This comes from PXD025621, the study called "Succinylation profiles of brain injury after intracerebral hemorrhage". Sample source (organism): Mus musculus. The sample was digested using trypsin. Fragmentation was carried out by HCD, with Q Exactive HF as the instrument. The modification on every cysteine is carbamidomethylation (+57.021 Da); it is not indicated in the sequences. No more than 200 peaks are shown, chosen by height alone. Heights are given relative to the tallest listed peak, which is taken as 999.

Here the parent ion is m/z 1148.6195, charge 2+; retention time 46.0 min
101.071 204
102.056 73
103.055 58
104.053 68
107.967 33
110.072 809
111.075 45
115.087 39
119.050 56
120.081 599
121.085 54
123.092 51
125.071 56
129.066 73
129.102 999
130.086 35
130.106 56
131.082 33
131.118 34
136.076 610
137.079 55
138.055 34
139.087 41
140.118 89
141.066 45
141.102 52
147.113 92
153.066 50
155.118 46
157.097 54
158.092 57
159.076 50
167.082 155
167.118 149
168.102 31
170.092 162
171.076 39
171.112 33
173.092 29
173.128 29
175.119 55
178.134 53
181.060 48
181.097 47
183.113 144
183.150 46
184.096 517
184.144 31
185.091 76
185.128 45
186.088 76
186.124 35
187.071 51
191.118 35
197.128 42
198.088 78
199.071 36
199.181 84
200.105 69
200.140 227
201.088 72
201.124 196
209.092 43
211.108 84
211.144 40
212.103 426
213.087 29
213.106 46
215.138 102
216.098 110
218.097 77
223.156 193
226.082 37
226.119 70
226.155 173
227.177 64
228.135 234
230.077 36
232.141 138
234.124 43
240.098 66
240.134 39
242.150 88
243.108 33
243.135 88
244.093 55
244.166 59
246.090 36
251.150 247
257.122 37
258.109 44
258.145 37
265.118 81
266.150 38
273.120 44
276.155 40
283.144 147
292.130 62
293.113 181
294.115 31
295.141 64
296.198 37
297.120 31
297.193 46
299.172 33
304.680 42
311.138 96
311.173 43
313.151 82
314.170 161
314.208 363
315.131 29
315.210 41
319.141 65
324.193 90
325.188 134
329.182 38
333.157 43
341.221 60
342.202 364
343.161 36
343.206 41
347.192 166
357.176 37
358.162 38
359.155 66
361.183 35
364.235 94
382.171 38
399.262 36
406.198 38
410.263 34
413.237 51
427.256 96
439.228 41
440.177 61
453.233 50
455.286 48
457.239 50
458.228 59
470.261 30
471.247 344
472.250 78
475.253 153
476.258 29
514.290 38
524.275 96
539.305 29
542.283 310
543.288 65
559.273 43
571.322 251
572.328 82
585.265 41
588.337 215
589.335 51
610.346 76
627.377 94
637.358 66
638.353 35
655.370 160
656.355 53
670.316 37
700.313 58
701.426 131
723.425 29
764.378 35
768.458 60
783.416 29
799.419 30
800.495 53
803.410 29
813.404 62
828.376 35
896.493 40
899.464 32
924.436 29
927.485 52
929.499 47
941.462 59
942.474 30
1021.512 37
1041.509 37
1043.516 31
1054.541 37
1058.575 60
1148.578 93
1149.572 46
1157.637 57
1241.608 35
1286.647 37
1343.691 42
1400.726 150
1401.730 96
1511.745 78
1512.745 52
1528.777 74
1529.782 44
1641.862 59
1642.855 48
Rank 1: K(+100.02)LEALLQGGEVEEVILQAEK [very high, 99%]
PTMs: succinylation on K1 | Calculated monoisotopic mass: 2295.2210 Da | Mass error: +1.5 ppm | Cleavages seen: 16 of 19 | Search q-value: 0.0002 | Source protein: NADH dehydrogenase [ubiquinone] 1 alpha subcomplex subunit 5 (Ndufa5, Q9CPP6) | Residues: 67-86 | Residues the ladder does not order: K1-L2, G9-E10
Assigned peaks:
y1	147.11
y2	276.16
y3	347.19
y4	475.25
y5	588.34
y6	701.43
y7	800.50
y9	1058.58
y10	1157.64
y12	1343.69
y13	1400.73
y14	1528.78
y15	1641.86
b2	342.20
b3	471.25
b4	542.28
b5	655.37
b6	768.46
b7	896.49
y1-H2O	129.10
y1-NH3	130.09
y2-H2O	258.15
y3-H2O	329.18
y4-H2O	457.24
y4-NH3	458.23
y14-NH3	1511.75
b2-H2O	324.19
b3-H2O	453.23
b4-H2O	524.28
b5-H2O	637.36
b5-NH3	638.35
a1	201.12
a2	314.21
a4	514.29
a5	627.38
internal GGE-H2O	226.08
internal QGG	243.11
internal GGE	244.09
internal LQG	299.17
internal LEA	314.17
internal GGEV	343.16
internal EVE	358.16
internal LEAL	427.26
internal EVIL	455.29
imm(Q)	101.07
imm(E)	102.06
y1-H2O 13C	130.11
a2 13C	315.21
b2 13C	343.21
b3 13C	472.25
y4 13C	476.26
b4 13C	543.29
y5 13C	589.34
y13 13C	1401.73
y14-NH3 13C	1512.75
y14 13C	1529.78
y15 13C	1642.86